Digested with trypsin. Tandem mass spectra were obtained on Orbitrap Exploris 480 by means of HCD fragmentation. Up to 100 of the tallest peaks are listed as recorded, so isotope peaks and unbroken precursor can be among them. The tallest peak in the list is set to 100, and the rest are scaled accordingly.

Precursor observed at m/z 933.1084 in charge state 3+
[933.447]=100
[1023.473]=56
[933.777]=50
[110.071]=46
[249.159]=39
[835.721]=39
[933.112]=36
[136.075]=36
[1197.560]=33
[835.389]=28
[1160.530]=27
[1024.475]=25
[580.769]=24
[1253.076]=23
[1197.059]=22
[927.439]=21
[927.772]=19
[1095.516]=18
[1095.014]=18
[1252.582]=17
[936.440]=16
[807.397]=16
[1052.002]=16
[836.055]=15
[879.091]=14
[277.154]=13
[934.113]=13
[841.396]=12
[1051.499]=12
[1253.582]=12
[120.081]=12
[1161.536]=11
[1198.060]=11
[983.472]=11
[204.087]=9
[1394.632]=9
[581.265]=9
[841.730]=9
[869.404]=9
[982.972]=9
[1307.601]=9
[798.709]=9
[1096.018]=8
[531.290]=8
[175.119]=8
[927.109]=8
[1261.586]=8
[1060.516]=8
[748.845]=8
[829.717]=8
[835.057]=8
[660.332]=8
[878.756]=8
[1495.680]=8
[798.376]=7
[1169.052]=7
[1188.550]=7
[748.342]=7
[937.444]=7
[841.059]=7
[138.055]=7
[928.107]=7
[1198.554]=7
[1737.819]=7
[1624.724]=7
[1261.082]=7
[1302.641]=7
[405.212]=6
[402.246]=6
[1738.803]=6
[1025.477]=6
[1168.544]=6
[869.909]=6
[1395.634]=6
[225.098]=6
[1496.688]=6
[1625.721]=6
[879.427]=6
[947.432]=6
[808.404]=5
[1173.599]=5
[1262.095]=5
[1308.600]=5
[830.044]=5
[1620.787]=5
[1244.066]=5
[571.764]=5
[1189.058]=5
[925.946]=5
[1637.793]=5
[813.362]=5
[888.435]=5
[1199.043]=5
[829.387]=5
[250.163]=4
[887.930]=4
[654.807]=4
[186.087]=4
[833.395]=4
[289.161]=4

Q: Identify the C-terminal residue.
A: Arginine, written R.

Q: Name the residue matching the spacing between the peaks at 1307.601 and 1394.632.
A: The residue matching the gap of 87.031 is serine (S), residue mass 87.032.

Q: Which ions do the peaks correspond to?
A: y1 = 175.119, y2 = 289.161, y3 = 402.246, y4 = 531.290, y5 = 660.332, y6 = 807.397, y7 = 936.440, y8 = 1023.473, y9 = 1160.530, y9^2 = 580.769, y10 = 1307.601, y11 = 1394.632, y12 = 1495.680, y12^2 = 748.342, y13 = 1624.724, y14 = 1737.819, y14^2 = 869.404, y15^2 = 925.946, y16^2 = 982.972, y17^2 = 1051.499, y18^2 = 1095.014, y19^2 = 1168.544, y20^2 = 1197.059, y20^3 = 798.376, y21^2 = 1261.082, y21^3 = 841.059, y22^3 = 878.756, b2 = 277.154, b3 = 405.212, b7 = 833.395, b8 = 947.432, b9 = 1060.516, b10 = 1173.599, b11 = 1302.641, b14 = 1637.793, b15^2 = 887.930, y9-H2O^2 = 571.764, y20-NH3^2 = 1188.550, y21-NH3^2 = 1252.582, a2 = 249.159, parent-H2O^3 = 927.109, parent-NH3^3 = 927.439, parent^3 = 933.112, int QG = 186.087, int SH = 225.098, immonium H = 110.071, immonium F = 120.081, immonium Y = 136.075, a2 iso1 = 250.163, y12^2 iso1 = 748.845, y20^3 iso1 = 798.709, y6 iso1 = 808.404, y21^3 iso1 = 841.396, y21^3 iso2 = 841.730, y14^2 iso1 = 869.909, y22^3 iso1 = 879.091, y22^3 iso2 = 879.427, b15^2 iso1 = 888.435, parent-NH3^3 iso1 = 927.772, parent-NH3^3 iso2 = 928.107, parent^3 iso1 = 933.447, parent^3 iso2 = 933.777, parent^3 iso3 = 934.113, y7 iso1 = 937.444, y16^2 iso1 = 983.472, y8 iso1 = 1024.475, y8 iso2 = 1025.477, y17^2 iso1 = 1052.002, y18^2 iso1 = 1095.516, y18^2 iso2 = 1096.018, y9 iso1 = 1161.536, y19^2 iso1 = 1169.052, y20-NH3^2 iso1 = 1189.058, y20^2 iso1 = 1197.560, y20^2 iso2 = 1198.060, y20^2 iso3 = 1198.554, y21-NH3^2 iso1 = 1253.076, y21-NH3^2 iso2 = 1253.582, y21^2 iso1 = 1261.586, y21^2 iso2 = 1262.095, y10 iso1 = 1308.600, y11 iso1 = 1395.634, y12 iso1 = 1496.688, y13 iso1 = 1625.721

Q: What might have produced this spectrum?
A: YLQGFSHNILETSFHSEFEEINR
Confidence: very high, 99%